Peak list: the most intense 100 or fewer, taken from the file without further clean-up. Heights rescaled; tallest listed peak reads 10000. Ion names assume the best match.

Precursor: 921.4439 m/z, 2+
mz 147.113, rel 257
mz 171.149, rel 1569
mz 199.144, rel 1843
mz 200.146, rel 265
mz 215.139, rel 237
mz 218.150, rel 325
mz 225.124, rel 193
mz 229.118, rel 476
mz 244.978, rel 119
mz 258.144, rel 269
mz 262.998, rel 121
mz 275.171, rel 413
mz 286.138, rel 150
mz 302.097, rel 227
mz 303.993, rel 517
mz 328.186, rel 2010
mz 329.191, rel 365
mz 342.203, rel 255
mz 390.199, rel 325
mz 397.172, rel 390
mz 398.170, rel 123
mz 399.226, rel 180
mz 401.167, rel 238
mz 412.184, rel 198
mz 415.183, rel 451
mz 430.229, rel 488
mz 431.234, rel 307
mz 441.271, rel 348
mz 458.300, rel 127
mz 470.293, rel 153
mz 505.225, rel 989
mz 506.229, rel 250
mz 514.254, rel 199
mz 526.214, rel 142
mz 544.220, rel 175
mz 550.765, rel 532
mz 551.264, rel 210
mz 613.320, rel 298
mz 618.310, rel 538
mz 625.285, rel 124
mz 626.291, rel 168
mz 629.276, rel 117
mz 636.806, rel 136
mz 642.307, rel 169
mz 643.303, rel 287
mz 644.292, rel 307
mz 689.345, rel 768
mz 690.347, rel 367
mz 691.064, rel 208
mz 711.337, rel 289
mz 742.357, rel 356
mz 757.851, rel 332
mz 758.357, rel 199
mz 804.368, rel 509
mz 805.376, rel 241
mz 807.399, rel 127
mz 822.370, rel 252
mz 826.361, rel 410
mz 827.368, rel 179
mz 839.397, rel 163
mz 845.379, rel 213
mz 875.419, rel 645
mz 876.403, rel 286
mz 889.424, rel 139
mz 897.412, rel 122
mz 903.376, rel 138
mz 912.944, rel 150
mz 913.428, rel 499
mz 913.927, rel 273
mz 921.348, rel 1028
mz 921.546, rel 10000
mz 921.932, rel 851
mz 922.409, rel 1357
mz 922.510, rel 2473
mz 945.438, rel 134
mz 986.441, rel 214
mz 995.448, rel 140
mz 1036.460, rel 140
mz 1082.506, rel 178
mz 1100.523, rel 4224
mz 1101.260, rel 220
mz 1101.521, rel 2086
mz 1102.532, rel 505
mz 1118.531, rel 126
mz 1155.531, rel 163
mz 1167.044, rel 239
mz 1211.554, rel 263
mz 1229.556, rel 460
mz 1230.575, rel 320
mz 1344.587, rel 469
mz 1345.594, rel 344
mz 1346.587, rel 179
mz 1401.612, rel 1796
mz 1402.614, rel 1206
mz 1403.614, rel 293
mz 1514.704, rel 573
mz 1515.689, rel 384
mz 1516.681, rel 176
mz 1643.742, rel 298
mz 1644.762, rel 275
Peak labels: 147.113 [y1 +K], 275.171 [y2 +Q], 390.199 [y3 +D], 505.225 [y4 +D], 618.310 [y5 +I], 689.345 [y6 +A], 804.368 [y7 +D], 875.419 [y8 +A], 1100.523 [y10 +PQ], 550.765 [y10^2+], 1229.556 [y11 +E], 1344.587 [y12 +D], 1401.612 [y13 +G], 1514.704 [y14 +L], 757.851 [y14^2+], 1643.742 [y15 +E], 822.370 [y15^2+], 199.144 [b2 +VV], 328.186 [b3 +E], 441.271 [b4 +L], 613.320 [b6 +GD], 742.357 [b7 +E], 258.144 [y2-NH3], 986.441 [y9-NH3], 1082.506 [y10-H2O], 1211.554 [y11-H2O], 171.149 [a2], 229.118 [int(VE)], 286.138 [int(LGD)], 302.097 [int(GDE)], 342.203 [int(VEL)], 399.226 [int(VELG)], 412.184 [int(PQAD)], 415.183 [int(ELGD)], 200.146 [b2 isotope], 329.191 [b3 isotope], 506.229 [y4 isotope], 551.264 [y10^2+ isotope], 690.347 [y6 isotope], 758.357 [y14^2+ isotope], 805.376 [y7 isotope], 1101.521 [y10 isotope], 1102.532 [y10 2nd isotope], 1345.594 [y12 isotope], 1346.587 [y12 2nd isotope], 1402.614 [y13 isotope], 1403.614 [y13 2nd isotope]
Candidates, best first:
#1 VVELGDEPQADAIDDQK (confidence 99%)
Molecular formula: C77H124N20O32
Calculated mass: 1840.8691 Da
Precursor error: +2.3 ppm
Bonds covered: 14 of 16
Neutral mass: 1840.873 Da

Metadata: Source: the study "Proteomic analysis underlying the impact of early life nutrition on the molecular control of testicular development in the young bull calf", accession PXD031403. The sample comes from Bos taurus. Conditions of this sample: material: testes parenchyma. The peptides result from digestion with trypsin. Spectra were acquired by HCD fragmentation; the instrument was Q Exactive.